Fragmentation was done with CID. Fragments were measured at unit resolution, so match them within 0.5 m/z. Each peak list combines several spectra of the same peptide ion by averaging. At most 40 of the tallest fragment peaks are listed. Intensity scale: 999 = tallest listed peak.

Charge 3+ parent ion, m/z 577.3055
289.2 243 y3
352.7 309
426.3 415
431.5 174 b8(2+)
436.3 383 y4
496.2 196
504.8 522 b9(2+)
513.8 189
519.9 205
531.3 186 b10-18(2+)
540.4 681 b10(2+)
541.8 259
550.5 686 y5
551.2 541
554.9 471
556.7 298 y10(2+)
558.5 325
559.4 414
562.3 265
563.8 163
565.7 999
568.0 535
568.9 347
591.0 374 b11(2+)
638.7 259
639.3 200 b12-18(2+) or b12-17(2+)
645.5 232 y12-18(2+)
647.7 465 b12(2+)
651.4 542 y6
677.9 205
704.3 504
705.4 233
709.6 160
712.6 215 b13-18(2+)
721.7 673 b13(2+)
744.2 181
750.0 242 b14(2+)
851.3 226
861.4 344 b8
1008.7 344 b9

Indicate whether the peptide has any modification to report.
None.

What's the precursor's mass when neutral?
Neutral mass: 1728.895 Da; formula: (m/z − 1.00728) × 3.

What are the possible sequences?
TALHPVELFATNFGGR [0.99]

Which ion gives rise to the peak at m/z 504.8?
m/z 504.8 is b9(2+): the first 9 residues (TALHPVELF), charge 2+.